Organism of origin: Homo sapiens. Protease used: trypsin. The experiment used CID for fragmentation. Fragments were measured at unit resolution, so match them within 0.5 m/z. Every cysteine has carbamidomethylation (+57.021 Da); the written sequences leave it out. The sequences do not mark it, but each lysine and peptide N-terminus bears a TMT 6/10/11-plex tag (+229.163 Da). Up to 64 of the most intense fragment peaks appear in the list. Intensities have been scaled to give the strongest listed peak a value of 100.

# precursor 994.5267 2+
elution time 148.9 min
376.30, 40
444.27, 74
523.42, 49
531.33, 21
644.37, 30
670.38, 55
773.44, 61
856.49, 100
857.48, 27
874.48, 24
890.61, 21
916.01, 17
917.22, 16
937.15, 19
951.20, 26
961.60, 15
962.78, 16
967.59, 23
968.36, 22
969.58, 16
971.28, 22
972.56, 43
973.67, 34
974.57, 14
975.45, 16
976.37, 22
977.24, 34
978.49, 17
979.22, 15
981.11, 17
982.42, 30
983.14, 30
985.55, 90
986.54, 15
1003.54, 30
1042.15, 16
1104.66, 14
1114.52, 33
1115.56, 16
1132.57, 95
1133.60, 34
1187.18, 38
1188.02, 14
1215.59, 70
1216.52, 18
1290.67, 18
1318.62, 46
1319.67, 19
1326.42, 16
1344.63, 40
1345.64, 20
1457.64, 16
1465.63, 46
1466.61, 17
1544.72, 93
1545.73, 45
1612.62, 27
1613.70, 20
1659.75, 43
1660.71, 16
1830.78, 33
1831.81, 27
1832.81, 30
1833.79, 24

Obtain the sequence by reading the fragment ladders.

From precursor m/z 994.5267 and charge 2+, the neutral mass comes to 1987.039 Da.

y ions, from the C-terminus, starting at water plus a proton (19.018):
y1 376.30: +357.28 = K(+229.16)
y2 523.42: +147.12 = F
y3 670.38: +146.96 = F
y4 856.49: +186.11 = W
y6 1114.52: +258.03 = tentatively E + E
y7 1215.59: +101.07 = T
y8 1344.63: +129.04 = E
y9 1457.64: +113.01 = L/I
y10 1544.72: +87.08 = S
y11 1659.75: +115.03 = D
From the final y ion to the whole peptide (MH+): 328.30 = V with the terminal +229.16

Here is the b series, read from the N-terminus and starting from a proton (1.007):
b2 444.27: +443.26 = a gap that could be D + V, or L/I + T, after taking off the terminal +229.16
b3 531.33: +87.06 = S
b4 644.37: +113.04 = L/I
b5 773.44: +129.07 = E
b6 874.48: +101.04 = T
b7 1003.54: +129.06 = E
b8 1132.57: +129.03 = E
b9 1318.62: +186.05 = W
b10 1465.63: +147.01 = F
b11 1612.62: +146.99 = F
From the last b ion to the whole peptide (MH+, less water): 357.42 = K(+229.16)

We match the spectrum to VDSLETEEWFFK, calculated mass 1987.034 Da. The ladders do not distinguish L from I.

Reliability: 0.99
Interpreted peaks: 376.30 [y1], 523.42 [y2], 670.38 [y3], 856.49 [y4], 1114.52 [y6], 1215.59 [y7], 1344.63 [y8], 1457.64 [y9], 1544.72 [y10], 1659.75 [y11], 444.27 [b2], 531.33 [b3], 644.37 [b4], 773.44 [b5], 874.48 [b6], 1003.54 [b7], 1132.57 [b8], 1318.62 [b9], 1465.63 [b10], 1612.62 [b11], 967.59 [y5-H2O], 1290.67 [a9], 857.48 [y4 isotope], 1115.56 [y6 isotope], 1133.60 [b8 isotope], 1216.52 [y7 isotope], 1319.67 [b9 isotope], 1345.64 [y8 isotope], 1466.61 [b10 isotope], 1545.73 [y10 isotope], 1613.70 [b11 isotope], 1660.71 [y11 isotope]